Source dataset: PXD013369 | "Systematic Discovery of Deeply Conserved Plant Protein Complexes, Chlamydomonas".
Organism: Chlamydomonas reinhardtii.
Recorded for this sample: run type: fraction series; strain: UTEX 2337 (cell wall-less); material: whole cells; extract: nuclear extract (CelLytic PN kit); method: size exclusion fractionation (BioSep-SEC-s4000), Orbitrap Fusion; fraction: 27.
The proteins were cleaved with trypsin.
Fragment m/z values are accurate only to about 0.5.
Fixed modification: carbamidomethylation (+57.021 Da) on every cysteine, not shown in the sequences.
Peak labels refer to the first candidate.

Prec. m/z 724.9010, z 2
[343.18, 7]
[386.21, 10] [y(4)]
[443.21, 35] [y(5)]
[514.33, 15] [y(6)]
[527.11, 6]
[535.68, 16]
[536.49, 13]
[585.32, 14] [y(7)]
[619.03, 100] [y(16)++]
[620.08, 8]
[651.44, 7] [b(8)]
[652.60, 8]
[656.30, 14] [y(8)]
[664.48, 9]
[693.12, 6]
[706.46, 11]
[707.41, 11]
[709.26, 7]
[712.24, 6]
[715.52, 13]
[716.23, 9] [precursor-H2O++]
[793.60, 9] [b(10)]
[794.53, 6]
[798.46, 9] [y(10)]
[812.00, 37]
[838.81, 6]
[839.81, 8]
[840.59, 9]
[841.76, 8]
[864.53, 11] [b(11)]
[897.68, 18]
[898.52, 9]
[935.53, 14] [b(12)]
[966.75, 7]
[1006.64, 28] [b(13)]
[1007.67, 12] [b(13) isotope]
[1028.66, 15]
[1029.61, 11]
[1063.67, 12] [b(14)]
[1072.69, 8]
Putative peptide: LVPAGAAAAAAAAGPGGR
ID confidence: high, 90%
Share of listed intensity explained: 53% | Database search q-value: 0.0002 | Measured neutral mass: 1447.787 Da